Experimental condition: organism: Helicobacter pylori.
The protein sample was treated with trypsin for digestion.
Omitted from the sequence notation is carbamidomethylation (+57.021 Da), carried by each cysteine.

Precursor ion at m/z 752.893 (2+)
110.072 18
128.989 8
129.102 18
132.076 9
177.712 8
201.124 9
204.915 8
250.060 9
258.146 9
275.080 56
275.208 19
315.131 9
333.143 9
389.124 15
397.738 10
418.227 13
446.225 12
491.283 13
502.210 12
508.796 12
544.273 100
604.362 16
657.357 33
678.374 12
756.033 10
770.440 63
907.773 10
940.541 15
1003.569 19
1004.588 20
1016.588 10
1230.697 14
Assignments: 129.10 is y1-H2O, 275.08 is b2, 275.21 is y2, 389.12 is b3, 491.28 is y4, 502.21 is b4, 604.36 is y5, 1003.57 is y9, 1230.70 is y11
Best hit: NCNLSQALITDKK
Probability: 99%
Not ruled out: n/a
Calculated mass: 1503.7715 Da | Share of listed intensity explained: 30% | Protein: Septum site-determining protein MinD (minD, O25098) | Location: 67-79 | Protein's organism: Helicobacter pylori | Precursor neutral mass: 1503.771 Da | Residues whose order the peaks leave open: N1-C2, S5-L8, T10-D11